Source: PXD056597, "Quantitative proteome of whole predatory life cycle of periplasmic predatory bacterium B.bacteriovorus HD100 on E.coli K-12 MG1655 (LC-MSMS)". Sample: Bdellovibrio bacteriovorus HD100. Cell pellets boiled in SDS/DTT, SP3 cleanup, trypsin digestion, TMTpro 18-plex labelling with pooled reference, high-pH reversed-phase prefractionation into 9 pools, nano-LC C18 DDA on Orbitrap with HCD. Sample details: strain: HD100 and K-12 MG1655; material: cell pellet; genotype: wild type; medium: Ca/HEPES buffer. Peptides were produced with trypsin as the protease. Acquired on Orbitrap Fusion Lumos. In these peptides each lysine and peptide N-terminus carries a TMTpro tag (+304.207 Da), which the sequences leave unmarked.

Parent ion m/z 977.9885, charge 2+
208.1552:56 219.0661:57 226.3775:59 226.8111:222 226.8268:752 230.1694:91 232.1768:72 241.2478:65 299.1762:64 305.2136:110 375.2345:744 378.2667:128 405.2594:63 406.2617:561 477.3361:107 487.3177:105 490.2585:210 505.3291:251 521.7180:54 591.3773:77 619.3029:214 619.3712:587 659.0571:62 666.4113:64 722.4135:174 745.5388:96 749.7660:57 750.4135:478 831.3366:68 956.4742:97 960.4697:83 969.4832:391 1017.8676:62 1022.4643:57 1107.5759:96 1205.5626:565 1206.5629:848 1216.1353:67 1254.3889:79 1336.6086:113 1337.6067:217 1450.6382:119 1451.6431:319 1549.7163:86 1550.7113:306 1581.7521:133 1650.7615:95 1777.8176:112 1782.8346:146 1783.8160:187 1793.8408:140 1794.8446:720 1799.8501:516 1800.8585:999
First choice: TVNMPSTATEEDISR
Chance of being right: 99%
Mods: only the fixed ones
Molecular formula: C74[13C]7H136N20[15N]2O31S
Error: -0.7 ppm
Explained intensity: 41%
Backbone bonds with an ion: 7 of 14
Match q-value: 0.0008
From protein: Vitamin B12-dependent ribonucleotide reductase (nrdJ, Q6MNP6)
Residues: 677-691
Protein's organism: Bdellovibrio bacteriovorus
Precursor neutral mass: 1953.962 Da
Stretches of unproven order: P5-E10, I13-R15
Peak annotations: whole tag at 305.2136, y3 at 375.2345, a1 at 378.2667, b1 at 406.2617, a2 at 477.3361, b2-H2O at 487.3177, y4 at 490.2585, b2 at 505.3291, a3 at 591.3773, y5 at 619.3029, b3 at 619.3712, a4 at 722.4135, b4 at 750.4135, prec-NH3^2 at 969.4832, y11 at 1205.5626, y12 at 1336.6086, y13 at 1450.6382, y14 at 1549.7163